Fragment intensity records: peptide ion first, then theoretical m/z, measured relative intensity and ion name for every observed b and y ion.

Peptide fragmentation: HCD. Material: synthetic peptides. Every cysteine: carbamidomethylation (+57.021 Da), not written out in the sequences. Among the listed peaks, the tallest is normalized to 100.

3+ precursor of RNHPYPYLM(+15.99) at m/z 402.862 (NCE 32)
• 166.053/76 (y1)
• 204.609/7 (b3++)
• 253.135/10 (b4++)
• 271.151/22 (b2)
• 279.137/7 (y2)
• 334.667/73 (b5++)
• 383.193/11 (b6++)
• 408.210/100 (b3)
• 464.725/8 (b7++)
• 505.263/4 (b4)
• 668.326/81 (b5)
• 928.442/8 (b7)

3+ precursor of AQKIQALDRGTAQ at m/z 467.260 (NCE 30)
• 147.076/100 (y1)
• 200.103/53 (b2)
• 218.114/18 (y2)
• 285.174/5 (b5++)
• 320.692/8 (b6++)
• 328.198/13 (b3)
• 380.701/2 (y7++)
• 434.748/23 (b8++)
• 441.282/35 (b4)
• 512.799/3 (b9++)
• 532.284/9 (y5)
• 541.309/11 (b10++)
• 569.341/18 (b5)
• 591.833/51 (b11++)
• 600.838/54 (y11++)
• 627.352/40 (b12++)
• 640.378/27 (b6)
• 647.311/63 (y6)
• 664.868/10 (y12++)
• 760.395/29 (y7)
• 831.432/30 (y8)
• 959.490/14 (y9)
• 1072.575/9 (y10)

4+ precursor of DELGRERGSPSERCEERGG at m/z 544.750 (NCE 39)
• 133.061/33 (y2)
• 245.077/100 (b2)
• 289.162/30 (y3)
• 354.142/10 (y6++)
• 392.840/7 (y10+++)
• 418.204/83 (y4)
• 428.717/33 (b7++)
• 432.193/63 (y7++)
• 490.575/17 (b13+++)
• 492.892/33 (y13+++)
• 496.714/20 (y8++)
• 500.744/57 (b9++)
• 535.906/23 (y14+++)
• 543.918/10 (b14+++)
• 547.247/57 (y5)
• 549.270/13 (b10++)
• 571.283/10 (b5)
• 586.932/37 (b15+++)
• 588.757/57 (y10++)
• 592.786/60 (b11++)
• 606.947/17 (y16+++)
• 629.947/23 (b16+++)
• 632.273/27 (y11++)
• 644.642/20 (y17+++)
• 657.308/53 (b12++)
• 660.784/47 (y12++)
• 681.980/27 (b17+++)
• 700.326/10 (b6)
• 707.278/57 (y6)

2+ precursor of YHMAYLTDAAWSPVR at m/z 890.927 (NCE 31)
• 175.119/11 (y1)
• 301.130/100 (b2)
• 432.170/69 (b3)
• 458.272/8 (y4)
• 503.207/27 (b4)
• 666.270/11 (b5)
• 715.389/8 (y6)
• 786.426/39 (y7)
• 901.453/9 (y8)
• 1002.500/36 (y9)
• 1115.584/51 (y10)
• 1278.648/35 (y11)
• 1349.685/48 (y12)
• 1480.725/50 (y13)

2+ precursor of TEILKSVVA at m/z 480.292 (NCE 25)
• 189.123/23 (y2)
• 231.098/100 (b2)
• 344.182/19 (b3)
• 365.247/4 (y7++)
• 386.234/7 (b7++)
• 435.768/10 (b8++)
• 457.266/8 (b4)
• 503.319/17 (y5)
• 585.361/3 (b5)
• 616.403/40 (y6)
• 672.393/6 (b6)
• 729.487/80 (y7)
• 771.461/43 (b7)
• 858.529/4 (y8)
• 870.529/19 (b8)

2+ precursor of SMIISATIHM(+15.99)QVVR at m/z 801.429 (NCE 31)
• 175.119/19 (y1)
• 219.080/92 (b2)
• 274.187/8 (y2)
• 332.164/100 (b3)
• 373.256/4 (y3)
• 445.248/13 (b4)
• 500.274/4 (y8++)
• 501.314/8 (y4)
• 532.280/4 (b5)
• 535.792/10 (y9++)
• 579.308/31 (y10++)
• 635.850/26 (y11++)
• 648.350/11 (y5)
• 692.392/21 (y12++)
• 704.365/8 (b7)
• 785.409/46 (y6)
• 898.493/21 (y7)
• 999.540/38 (y8)
• 1070.578/25 (y9)
• 1157.609/71 (y10)
• 1270.694/30 (y11)

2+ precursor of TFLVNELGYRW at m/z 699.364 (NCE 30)
• 205.097/3 (y1)
• 249.123/100 (b2)
• 361.198/9 (y2)
• 362.207/54 (b3)
• 461.276/5 (b4)
• 524.262/6 (y3)
• 575.319/2 (b5)
• 581.283/34 (y4)
• 694.367/25 (y5)
• 704.361/3 (b6)
• 823.410/13 (y6)
• 937.453/61 (y7)
• 1036.521/39 (y8)
• 1037.530/16 (b9)
• 1149.605/31 (y9)
• 1193.631/1 (b10)

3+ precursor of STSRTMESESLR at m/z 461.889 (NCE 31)
• 175.119/12 (y1)
• 189.087/13 (b2)
• 288.203/4 (y2)
• 296.158/2 (y5++)
• 375.235/26 (y3)
• 432.220/3 (b4)
• 504.278/13 (y4)
• 533.268/5 (b5)
• 554.774/3 (y9++)
• 591.310/37 (y5)
• 598.290/100 (y10++)
• 605.274/7 (b11++)
• 648.814/24 (y11++)
• 664.308/8 (b6)
• 720.352/14 (y6)
• 793.351/8 (b7)
• 851.393/2 (y7)
• 880.383/2 (b8)
• 952.440/2 (y8)